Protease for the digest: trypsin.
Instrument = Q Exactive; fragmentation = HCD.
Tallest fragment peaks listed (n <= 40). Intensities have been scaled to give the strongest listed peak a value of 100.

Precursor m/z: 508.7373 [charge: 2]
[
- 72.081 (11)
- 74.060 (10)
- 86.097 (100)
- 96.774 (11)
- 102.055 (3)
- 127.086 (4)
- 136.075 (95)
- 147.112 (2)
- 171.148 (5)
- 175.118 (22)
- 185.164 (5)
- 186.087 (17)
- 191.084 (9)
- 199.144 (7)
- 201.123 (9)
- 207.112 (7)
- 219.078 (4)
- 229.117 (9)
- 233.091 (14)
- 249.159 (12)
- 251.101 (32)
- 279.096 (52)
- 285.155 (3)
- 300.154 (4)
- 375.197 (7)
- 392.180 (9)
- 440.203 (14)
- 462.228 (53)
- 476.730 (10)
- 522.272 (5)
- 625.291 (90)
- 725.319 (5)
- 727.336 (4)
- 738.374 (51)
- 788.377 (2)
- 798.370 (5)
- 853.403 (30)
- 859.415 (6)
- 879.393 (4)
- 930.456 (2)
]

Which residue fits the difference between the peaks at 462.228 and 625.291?
Peak-to-peak difference 163.063; matches tyrosine (Y), residue mass 163.063.

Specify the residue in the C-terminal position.
Arginine (R).

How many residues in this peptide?
8 residues in total.

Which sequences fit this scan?
1. YDIYSAER, probability 99%

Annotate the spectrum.
175.118 y1, 375.197 y3, 462.228 y4, 625.291 y5, 738.374 y6, 853.403 y7, 279.096 b2, 392.180 b3, 251.101 a2, 201.123 int DI-CO, 229.117 int DI, 86.097 imm. L/I, 102.055 imm. E, 136.075 imm. Y